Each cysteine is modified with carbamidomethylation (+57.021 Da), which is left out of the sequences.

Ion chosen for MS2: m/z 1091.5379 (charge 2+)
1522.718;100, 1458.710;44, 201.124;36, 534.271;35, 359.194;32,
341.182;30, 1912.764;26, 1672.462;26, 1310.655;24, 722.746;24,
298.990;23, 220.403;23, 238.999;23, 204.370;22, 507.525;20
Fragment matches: y4 534.271, y11 1310.655, y13 +PD 1522.718, b2 +SL 201.124, b4 +AS 359.194, b4-18 341.182
Putative IDs:
1. SLASISTPDSSTIM[Oxidation]IQPFDR (90%)
PTMs: oxidation on M14
Chemical formula: C93H152N24O34S
Matched intensity: 53%
Bond coverage: 5 of 19
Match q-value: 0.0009
Neutral mass: 2181.061 Da
Order taken from the database: S1-L2, A3-S4, I5-T7, P8-D9, S10-Q16, P17-R20

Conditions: Organisms in this study: Synechococcus sp. and Picosynechococcus sp. PCC 7002. Conditions of this sample: strain: PCC 7002; material: cells; medium: A+ medium, 37 °C, continuous light; treatment: biotin-phenol 2.5 mM 30 min then H2O2 10 mM 1 min (APEX2 labelling); extract: streptavidin enrichment of biotinylated proteins, on-bead trypsin digest. Proteins were subjected to digestion with trypsin. Data acquired on Q Exactive HF-X. Fragment m/z values are singly charged equivalents where a charge could be assigned, and as recorded otherwise.